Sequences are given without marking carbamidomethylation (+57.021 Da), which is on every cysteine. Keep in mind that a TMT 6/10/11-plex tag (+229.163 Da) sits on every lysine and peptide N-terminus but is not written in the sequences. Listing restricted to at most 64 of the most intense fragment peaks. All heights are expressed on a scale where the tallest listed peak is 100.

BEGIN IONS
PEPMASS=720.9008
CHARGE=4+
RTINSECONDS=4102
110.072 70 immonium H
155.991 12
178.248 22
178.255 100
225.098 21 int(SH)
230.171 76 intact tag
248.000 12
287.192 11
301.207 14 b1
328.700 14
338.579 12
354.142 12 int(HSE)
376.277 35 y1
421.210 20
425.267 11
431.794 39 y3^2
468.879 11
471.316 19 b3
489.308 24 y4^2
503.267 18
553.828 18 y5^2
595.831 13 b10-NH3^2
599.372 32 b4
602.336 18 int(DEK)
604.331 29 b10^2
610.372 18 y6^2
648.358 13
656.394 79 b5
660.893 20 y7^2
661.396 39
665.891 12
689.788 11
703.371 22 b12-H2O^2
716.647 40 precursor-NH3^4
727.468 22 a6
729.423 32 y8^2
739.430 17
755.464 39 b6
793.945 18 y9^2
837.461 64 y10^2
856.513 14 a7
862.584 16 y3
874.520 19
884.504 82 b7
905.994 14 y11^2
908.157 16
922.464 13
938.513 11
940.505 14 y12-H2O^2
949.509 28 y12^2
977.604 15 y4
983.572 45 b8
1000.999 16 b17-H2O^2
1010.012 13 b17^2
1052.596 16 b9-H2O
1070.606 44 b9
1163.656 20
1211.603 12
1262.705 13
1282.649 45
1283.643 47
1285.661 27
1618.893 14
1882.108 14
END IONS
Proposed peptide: AGLQGVEVSHSEHTLEDEKK
Confidence: 0.99
Molecular formula: C116[13C]12H209N30[15N]3O41
Calculated mass: 2879.5597 Da
Mass error: +5.0 ppm
Intensity explained: 65%
Bonds covered: 17 of 19
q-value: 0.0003
Organism: Desulfitobacterium hafniense
Observed mass: 2879.574 Da

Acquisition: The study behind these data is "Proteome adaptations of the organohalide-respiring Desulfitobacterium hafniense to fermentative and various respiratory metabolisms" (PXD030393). This sample is of Desulfitobacterium hafniense DCB-2 origin. The sample: strain: DCB-2; material: cells; extract: OFF-Gel peptide fraction; fraction: 03. The digest was prepared with trypsin. The instrument was Orbitrap Fusion Lumos, and the fragmentation method was HCD.